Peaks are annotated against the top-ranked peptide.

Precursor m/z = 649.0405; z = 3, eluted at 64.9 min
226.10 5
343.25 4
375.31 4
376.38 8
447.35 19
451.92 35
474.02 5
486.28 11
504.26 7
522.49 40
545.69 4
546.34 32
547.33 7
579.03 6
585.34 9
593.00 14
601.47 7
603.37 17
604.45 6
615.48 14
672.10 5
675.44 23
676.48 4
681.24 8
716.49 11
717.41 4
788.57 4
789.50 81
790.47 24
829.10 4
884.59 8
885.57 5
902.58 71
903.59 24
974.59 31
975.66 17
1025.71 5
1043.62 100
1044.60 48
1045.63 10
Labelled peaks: -
Call: no confident match
Observed mass: 1944.100 Da

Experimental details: Source organism: Rattus rattus. Experimental condition: material: INS-1E insulinoma cells; strain: INS-1E. enzyme=trypsin. Spectra were recorded on LTQ Orbitrap Velos using CID fragmentation. Fragment tolerance: 0.5 m/z.